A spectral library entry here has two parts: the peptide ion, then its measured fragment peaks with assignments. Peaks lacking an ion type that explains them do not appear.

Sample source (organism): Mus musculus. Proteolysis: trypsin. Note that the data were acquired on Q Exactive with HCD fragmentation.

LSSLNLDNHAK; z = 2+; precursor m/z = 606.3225
129.103,1000 y1-H2O
130.086,322 y1-NH3
147.113,588 y1
173.129,763 a2
183.113,350 b2-H2O
201.123,586 b2
270.145,629 b3-H2O
469.251,236 y4
584.282,499 y5
697.371,453 y6
794.373,295 y7-NH3
811.405,941 y7
924.483,266 y8
1011.529,477 y9
1098.541,291 y10
Estimated confidence: 0.99